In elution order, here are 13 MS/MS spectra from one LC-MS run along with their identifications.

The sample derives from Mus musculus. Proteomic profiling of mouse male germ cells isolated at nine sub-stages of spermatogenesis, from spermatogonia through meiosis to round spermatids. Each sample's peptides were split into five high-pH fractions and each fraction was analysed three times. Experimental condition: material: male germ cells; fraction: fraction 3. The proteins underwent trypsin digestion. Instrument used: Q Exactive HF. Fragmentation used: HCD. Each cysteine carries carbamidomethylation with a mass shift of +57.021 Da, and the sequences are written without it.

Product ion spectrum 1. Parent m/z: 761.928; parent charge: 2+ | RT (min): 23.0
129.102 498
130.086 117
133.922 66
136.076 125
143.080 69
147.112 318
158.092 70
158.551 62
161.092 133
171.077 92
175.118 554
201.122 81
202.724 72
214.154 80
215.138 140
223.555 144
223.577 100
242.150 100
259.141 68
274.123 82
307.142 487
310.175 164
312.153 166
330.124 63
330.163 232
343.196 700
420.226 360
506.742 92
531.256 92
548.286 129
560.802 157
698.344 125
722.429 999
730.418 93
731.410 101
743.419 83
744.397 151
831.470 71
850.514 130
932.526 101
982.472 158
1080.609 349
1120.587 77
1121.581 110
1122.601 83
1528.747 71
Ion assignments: 147.112 (y1) | 722.429 (y6) | 850.514 (y7) | 1080.609 (y9) | 201.122 (b2) | 330.163 (b3) | 129.102 (y1-H2O) | 130.086 (y1-NH3) | 312.153 (b3-H2O)
Best candidate: LSEITEKPPRPQK, probability 0.99
Elemental formula: C67H115N19O21; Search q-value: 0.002; Protein: NAD-dependent protein deacetylase sirtuin-1 (Sirt1, Q923E4); Order not shown by the fragments: L1-S2, T5-E6, P8-Q12

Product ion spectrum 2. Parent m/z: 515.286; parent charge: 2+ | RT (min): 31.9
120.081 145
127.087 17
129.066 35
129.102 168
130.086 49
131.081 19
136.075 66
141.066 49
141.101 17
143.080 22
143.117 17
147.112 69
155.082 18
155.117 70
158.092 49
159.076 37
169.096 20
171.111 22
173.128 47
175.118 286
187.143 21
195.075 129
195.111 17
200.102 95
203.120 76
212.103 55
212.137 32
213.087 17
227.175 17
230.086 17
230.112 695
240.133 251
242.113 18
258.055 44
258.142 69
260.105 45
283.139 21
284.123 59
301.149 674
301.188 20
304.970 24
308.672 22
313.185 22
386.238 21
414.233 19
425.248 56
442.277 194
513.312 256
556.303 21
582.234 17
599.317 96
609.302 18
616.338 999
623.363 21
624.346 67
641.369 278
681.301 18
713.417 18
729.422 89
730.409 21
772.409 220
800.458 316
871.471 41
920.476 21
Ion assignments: 175.118 (y1) | 616.338 (y6) | 308.672 (y6 2+) | 729.422 (y7) | 800.458 (y8) | 230.112 (b2) | 301.149 (b3) | 414.233 (b4) | 158.092 (y1-NH3) | 599.317 (y6-NH3) | 212.103 (b2-H2O) | 213.087 (b2-NH3) | 283.139 (b3-H2O) | 284.123 (b3-NH3) | 386.238 (a4) | 127.087 (int PG-CO) | 155.082 (int PG) | 200.102 (int QA) | 242.113 (int PGS) | 313.185 (int QAI)
Best candidate: TQAIPGSSLR, probability 0.90
Elemental formula: C43H76N14O15; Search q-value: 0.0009; Protein: Fidgetin-like protein 1 (Fignl1, Q8BPY9); Order not shown by the fragments: T1-Q2, P5-L9

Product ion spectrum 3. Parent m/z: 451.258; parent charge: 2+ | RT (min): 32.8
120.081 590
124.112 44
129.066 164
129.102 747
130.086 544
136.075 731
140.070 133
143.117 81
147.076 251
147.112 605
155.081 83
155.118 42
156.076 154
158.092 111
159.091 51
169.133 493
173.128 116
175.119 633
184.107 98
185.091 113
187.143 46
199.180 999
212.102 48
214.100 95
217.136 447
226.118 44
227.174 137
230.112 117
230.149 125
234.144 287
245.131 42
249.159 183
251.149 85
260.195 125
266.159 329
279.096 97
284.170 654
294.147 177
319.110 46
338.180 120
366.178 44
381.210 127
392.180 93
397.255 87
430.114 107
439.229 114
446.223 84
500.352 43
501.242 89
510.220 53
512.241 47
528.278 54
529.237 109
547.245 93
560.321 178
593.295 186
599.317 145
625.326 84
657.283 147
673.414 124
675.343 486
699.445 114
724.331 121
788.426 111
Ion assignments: 147.112 (y1) | 284.170 (y2) | 397.255 (y3) | 560.321 (y4) | 675.343 (y5) | 788.426 (y6) | 227.174 (b2) | 129.102 (y1-H2O) | 130.086 (y1-NH3) | 266.159 (y2-H2O) | 199.180 (a2) | 392.180 (int IDY) | 529.237 (int DYIH) | 136.075 (Y immonium)
Best candidate: LIDYIHK, probability 0.99
Elemental formula: C43H68N10O11; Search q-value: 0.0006; Protein: Piwi-like protein 1 (Piwil1, Q9JMB7); Order not shown by the fragments: none

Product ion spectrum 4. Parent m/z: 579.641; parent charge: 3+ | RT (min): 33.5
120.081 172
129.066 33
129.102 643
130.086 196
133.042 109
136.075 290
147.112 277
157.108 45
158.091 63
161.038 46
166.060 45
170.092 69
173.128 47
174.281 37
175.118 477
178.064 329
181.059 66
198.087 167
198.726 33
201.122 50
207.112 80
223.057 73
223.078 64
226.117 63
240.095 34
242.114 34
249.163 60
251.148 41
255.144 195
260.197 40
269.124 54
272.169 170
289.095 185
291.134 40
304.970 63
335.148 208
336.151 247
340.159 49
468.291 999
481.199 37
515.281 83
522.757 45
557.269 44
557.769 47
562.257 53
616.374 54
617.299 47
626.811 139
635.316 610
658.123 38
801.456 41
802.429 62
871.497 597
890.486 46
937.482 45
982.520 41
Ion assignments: 175.118 (y1) | 272.169 (y2) | 468.291 (y4) | 937.482 (y8) | 635.316 (b11 2+) | 157.108 (y1-H2O) | 158.091 (y1-NH3) | 255.144 (y2-NH3) | 626.811 (b11-NH3 2+) | 242.114 (int SPG) | 120.081 (F immonium)
Best candidate: RSPGVFRPEQDPVPR, probability 0.90
Elemental formula: C76H121N25O22; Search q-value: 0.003; Protein: Nonsense-mediated mRNA decay factor SMG7 (Smg7, Q5RJH6); Order not shown by the fragments: R1-R7, P8-D11, P12-V13

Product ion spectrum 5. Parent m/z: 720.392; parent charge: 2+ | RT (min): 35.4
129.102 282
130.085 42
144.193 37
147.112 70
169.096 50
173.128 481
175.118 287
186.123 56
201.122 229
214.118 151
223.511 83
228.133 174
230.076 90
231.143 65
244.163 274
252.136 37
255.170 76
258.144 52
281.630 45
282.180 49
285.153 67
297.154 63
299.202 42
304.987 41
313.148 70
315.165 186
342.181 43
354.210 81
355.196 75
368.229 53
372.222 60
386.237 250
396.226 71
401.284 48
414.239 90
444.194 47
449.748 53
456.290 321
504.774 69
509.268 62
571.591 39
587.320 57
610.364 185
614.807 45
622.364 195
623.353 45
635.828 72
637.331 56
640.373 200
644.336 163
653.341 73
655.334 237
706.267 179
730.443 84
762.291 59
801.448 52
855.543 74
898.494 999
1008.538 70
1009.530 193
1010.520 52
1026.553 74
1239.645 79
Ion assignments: 147.112 (y1) | 244.163 (y2) | 372.222 (y3) | 801.448 (y7) | 898.494 (y8) | 449.748 (y8 2+) | 1026.553 (y9) | 201.122 (b2) | 258.144 (b3) | 315.165 (b4) | 129.102 (y1-H2O) | 130.085 (y1-NH3) | 354.210 (y3-H2O) | 355.196 (y3-NH3) | 1008.538 (y9-H2O) | 1009.530 (y9-NH3) | 504.774 (y9-H2O 2+) | 297.154 (b4-H2O) | 396.226 (b5-H2O) | 173.128 (a2) | 214.118 (int GGV) | 228.133 (int VQ) | 285.153 (int GVQ) | 313.148 (int QPS) | 655.334 (int PSQTIQ)
Best candidate: SLGGVQPSQTIQPK, probability 0.99
Elemental formula: C62H106N18O21; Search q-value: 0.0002; Protein: Cyclin-dependent kinase 13 (Cdk13, Q69ZA1); Order not shown by the fragments: S1-L2, S8-I11

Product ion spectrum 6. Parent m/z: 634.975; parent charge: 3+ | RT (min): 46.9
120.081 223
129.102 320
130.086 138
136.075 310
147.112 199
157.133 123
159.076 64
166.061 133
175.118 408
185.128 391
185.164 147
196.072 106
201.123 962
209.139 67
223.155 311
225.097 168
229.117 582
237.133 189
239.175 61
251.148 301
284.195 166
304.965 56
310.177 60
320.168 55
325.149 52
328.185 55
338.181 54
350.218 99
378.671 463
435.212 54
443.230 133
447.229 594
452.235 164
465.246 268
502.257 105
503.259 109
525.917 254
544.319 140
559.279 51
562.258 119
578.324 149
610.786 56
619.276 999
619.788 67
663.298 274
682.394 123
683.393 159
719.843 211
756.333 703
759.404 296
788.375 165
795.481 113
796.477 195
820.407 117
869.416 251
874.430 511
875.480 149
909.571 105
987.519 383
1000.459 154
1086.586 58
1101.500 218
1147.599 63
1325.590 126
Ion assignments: 175.118 (y1) | 447.229 (y4) | 562.258 (y5) | 619.276 (y6) | 756.333 (y7) | 378.671 (y7 2+) | 869.416 (y8) | 435.212 (y8 2+) | 1000.459 (y9) | 1101.500 (y10) | 619.788 (y11 2+) | 1325.590 (y12) | 663.298 (y12 2+) | 719.843 (y13 2+) | 788.375 (y14 2+) | 525.917 (y14 3+) | 229.117 (b2) | 328.185 (b3) | 465.246 (b4) | 578.324 (b5) | 452.235 (b8 2+) | 1147.599 (b10) | 610.786 (y11-H2O 2+) | 310.177 (b3-H2O) | 443.230 (b8-H2O 2+) | 201.123 (a2) | 159.076 (int GT) | 209.139 (int VH-CO) | 223.155 (int HL-CO) | 225.097 (int SH) | 237.133 (int VH) | 251.148 (int HL) | 320.168 (int HLS-H2O) | 338.181 (int HLS) | 350.218 (int LVH)
Best candidate: DLVHLSHTMLHGDGTNR, probability 0.99
Elemental formula: C79H127N27O26S; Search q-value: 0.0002; Protein: Carnitine O-palmitoyltransferase 2, mitochondrial (Cpt2, P52825); Order not shown by the fragments: D1-L2, G14-N16
Probably co-isolated: LAVLDSQAGQIR (2+, m/z 635.86): 185.128 (b2) | 284.195 (b3) | 544.319 (y5) | 759.404 (y7) | 874.430 (y8) | 987.519 (y9) | 1086.586 (y10)

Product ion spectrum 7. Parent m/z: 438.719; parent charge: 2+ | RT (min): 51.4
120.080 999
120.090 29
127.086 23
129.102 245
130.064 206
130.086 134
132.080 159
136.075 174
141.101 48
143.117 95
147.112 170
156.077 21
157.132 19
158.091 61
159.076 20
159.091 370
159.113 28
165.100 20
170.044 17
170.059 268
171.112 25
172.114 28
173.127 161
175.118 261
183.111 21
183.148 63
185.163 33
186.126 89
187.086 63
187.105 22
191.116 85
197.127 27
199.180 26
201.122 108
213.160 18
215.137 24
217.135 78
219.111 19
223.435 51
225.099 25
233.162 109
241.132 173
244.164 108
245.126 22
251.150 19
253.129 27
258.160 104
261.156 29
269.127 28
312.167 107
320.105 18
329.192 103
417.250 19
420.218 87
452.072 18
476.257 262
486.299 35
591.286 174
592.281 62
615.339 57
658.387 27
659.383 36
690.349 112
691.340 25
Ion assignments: 175.118 (y1) | 329.192 (y3) | 476.257 (y4) | 591.286 (y5) | 690.349 (y6) | 158.091 (y1-NH3) | 312.167 (y3-NH3) | 258.160 (a2) | 245.126 (int FP) | 120.080 (F immonium) | 159.091 (W immonium)
Best candidate: WVDFPGR, probability 0.99
Elemental formula: C42H57N11O10; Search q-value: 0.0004; Protein: Mitochondrial import inner membrane translocase subunit Tim29 (Timm29, Q8BGX2); Order not shown by the fragments: P5-G6

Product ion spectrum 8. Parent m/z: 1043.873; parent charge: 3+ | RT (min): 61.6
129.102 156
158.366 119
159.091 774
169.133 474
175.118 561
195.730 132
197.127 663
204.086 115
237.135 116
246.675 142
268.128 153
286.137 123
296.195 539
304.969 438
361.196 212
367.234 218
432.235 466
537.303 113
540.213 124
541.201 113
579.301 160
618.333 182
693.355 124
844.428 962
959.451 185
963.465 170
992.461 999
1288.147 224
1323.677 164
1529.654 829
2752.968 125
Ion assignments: 175.118 (y1) | 618.333 (y5) | 844.428 (y7) | 959.451 (y8) | 1288.147 (y23 2+) | 1323.677 (y24 2+) | 286.137 (b3) | 432.235 (y3-H2O) | 268.128 (b3-H2O) | 537.303 (b6-H2O) | 296.195 (int PVV) | 367.234 (int PVVA)
Best candidate: TSPVVAPTSEPSSPLHTQLLKDPEPAFQR, probability 0.90
Elemental formula: C139H221N37O45; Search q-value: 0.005; Protein: SLIT-ROBO Rho GTPase-activating protein 2 (Srgap2, Q91Z67); Order not shown by the fragments: T1-P3, P7-K21, P23-E24, P25-Q28

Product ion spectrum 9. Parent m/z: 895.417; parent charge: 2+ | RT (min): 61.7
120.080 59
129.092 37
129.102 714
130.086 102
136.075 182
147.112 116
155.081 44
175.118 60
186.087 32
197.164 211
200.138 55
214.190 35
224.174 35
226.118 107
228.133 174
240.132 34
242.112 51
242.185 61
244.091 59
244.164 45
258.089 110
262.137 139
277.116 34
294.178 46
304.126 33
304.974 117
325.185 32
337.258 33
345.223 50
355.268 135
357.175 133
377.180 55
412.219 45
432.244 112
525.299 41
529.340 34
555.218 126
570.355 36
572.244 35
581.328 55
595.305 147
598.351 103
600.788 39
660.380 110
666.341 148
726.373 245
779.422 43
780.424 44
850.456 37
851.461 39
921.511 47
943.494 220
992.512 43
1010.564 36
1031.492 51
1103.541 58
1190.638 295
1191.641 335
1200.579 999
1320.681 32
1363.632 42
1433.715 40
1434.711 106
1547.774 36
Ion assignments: 175.118 (y1) | 345.223 (y3) | 529.340 (y5) | 660.380 (y6) | 943.494 (y9) | 1103.541 (y10) | 1200.579 (y11) | 600.788 (y11 2+) | 1363.632 (y12) | 186.087 (b2) | 572.244 (b6-H2O) | 242.112 (int GPS) | 136.075 (Y immonium)
Best candidate: GQGPSYPCPADMAIVAR, probability 0.99
Elemental formula: C76H120N22O24S2; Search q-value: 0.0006; Protein: Holliday junction recognition protein (Hjurp, Q6PG16); Order not shown by the fragments: G1-Q2, G3-S5, P9-D11, A13-I14, V15-A16

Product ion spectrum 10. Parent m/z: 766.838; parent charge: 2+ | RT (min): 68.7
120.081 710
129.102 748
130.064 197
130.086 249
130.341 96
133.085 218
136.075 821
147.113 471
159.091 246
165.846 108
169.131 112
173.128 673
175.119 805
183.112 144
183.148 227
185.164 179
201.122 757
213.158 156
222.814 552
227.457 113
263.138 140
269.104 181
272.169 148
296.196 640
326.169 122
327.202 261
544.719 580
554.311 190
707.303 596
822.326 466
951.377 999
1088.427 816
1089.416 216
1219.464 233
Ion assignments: 175.119 (y1) | 707.303 (y4) | 822.326 (y5) | 951.377 (y6) | 1088.427 (y7) | 544.719 (y7 2+) | 1219.464 (y8) | 201.122 (b2) | 183.112 (b2-H2O) | 296.196 (b3-H2O) | 173.128 (a2) | 269.104 (int MH) | 159.091 (W immonium)
Best candidate: ISIMHEDWCWR, probability 0.99
Elemental formula: C68H97N19O18S2; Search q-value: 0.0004; Protein: BOS complex subunit NOMO1 (Nomo1, Q6GQT9); Order not shown by the fragments: I1-S2, W8-W10

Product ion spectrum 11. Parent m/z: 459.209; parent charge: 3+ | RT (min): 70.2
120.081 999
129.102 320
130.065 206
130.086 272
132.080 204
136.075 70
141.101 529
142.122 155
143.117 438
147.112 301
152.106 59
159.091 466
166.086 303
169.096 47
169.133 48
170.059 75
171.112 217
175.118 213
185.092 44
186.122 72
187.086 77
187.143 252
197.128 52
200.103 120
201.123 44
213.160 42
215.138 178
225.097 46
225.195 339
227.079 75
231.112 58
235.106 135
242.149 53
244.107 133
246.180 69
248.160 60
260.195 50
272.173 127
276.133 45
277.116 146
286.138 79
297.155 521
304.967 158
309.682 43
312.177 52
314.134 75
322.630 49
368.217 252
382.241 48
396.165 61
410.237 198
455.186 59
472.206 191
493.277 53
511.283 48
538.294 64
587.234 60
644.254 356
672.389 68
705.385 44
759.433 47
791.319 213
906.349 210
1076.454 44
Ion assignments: 175.118 (y1) | 312.177 (y2) | 472.206 (y3) | 587.234 (y4) | 644.254 (y5) | 322.630 (y5 2+) | 791.319 (y6) | 396.165 (y6 2+) | 906.349 (y7) | 1076.454 (y9) | 272.173 (a2) | 286.138 (int GLD) | 120.081 (F immonium) | 159.091 (W immonium)
Best candidate: IWGLDFGDCHR, probability 0.98
Elemental formula: C61H86N18O17S; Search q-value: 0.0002; Protein: WD repeat-containing protein 3 (Wdr3, Q8BHB4); Order not shown by the fragments: I1-W2, G3-L4

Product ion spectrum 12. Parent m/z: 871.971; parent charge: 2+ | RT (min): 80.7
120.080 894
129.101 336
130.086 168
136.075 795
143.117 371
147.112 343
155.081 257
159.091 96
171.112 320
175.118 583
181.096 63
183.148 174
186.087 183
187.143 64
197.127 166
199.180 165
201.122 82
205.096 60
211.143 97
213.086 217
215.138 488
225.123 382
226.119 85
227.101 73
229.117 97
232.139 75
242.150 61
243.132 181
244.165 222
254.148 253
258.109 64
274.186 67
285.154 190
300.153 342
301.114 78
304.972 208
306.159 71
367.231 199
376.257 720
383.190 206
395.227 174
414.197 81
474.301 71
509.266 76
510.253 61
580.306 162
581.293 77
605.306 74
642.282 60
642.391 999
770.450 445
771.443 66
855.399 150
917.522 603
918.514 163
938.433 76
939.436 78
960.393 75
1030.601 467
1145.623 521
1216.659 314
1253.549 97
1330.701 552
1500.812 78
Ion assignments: 175.118 (y1) | 274.186 (y2) | 474.301 (y4) | 642.391 (y6) | 770.450 (y7) | 917.522 (y8) | 1030.601 (y9) | 1145.623 (y10) | 1216.659 (y11) | 1330.701 (y12) | 1500.812 (y14) | 243.132 (b2) | 300.153 (b3) | 225.123 (b2-H2O) | 395.227 (b4-H2O) | 509.266 (b5-H2O) | 510.253 (b5-NH3) | 580.306 (b6-H2O) | 581.293 (b6-NH3) | 215.138 (a2) | 143.117 (int LG-CO) | 171.112 (int LG) | 186.087 (int NA) | 201.122 (int SL) | 226.119 (int QP) | 229.117 (int DL) | 285.154 (int GLN) | 301.114 (int NAD) | 414.197 (int LNAD) | 120.080 (F immonium)
Best candidate: ELGLNADLFQPASLVR, probability 0.99
Elemental formula: C78H127N21O24; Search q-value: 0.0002; Protein: E3 ubiquitin-protein ligase HECTD3 (Hectd3, Q3U487); Order not shown by the fragments: E1-L2, P11-A12, S13-L14

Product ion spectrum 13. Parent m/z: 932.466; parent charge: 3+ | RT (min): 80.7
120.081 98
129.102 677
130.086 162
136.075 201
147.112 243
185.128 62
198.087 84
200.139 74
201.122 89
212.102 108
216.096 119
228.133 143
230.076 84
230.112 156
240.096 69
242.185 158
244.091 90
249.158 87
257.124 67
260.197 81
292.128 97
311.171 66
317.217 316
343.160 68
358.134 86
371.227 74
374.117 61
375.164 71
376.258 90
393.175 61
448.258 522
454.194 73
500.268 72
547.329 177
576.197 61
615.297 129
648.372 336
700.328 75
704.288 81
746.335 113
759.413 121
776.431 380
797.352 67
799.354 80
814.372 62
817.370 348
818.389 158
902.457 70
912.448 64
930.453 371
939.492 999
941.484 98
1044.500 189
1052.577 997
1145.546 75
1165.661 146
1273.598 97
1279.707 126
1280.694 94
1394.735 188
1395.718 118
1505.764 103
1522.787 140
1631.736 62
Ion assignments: 147.112 (y1) | 260.197 (y2) | 317.217 (y3) | 448.258 (y4) | 547.329 (y5) | 648.372 (y6) | 776.431 (y7) | 939.492 (y8) | 1052.577 (y9) | 1165.661 (y10) | 1279.707 (y11) | 1394.735 (y12) | 1522.787 (y13) | 242.185 (b2) | 371.227 (b3) | 500.268 (b4) | 615.297 (b5) | 746.335 (b6) | 817.370 (b7) | 930.453 (b8) | 1044.500 (b9) | 1145.546 (b10) | 1273.598 (b11) | 129.102 (y1-H2O) | 130.086 (y1-NH3) | 1505.764 (y13-NH3) | 799.354 (b7-H2O) | 912.448 (b8-H2O) | 902.457 (a8) | 185.128 (int AL) | 198.087 (int NT-H2O) | 200.139 (int LN-CO) | 201.122 (int TV) | 212.102 (int TQ-H2O) | 216.096 (int NT) | 228.133 (int LN) | 230.076 (int DN) | 230.112 (int TQ) | 244.091 (int QD) | 257.124 (int QQ) | 292.128 (int YQ) | 343.160 (int DNI) | 358.134 (int QDN) | 374.117 (int EED) | 375.164 (int YQT-H2O) | 393.175 (int YQT) | 136.075 (Y immonium)
Best candidate: LKEEDMALNTQQDNILYQTVMGLK, probability 0.99
Elemental formula: C120H199N31O41S2; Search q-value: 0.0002; Protein: Serine/threonine-protein kinase RIO1 (Riok1, Q922Q2); Order not shown by the fragments: L1-K2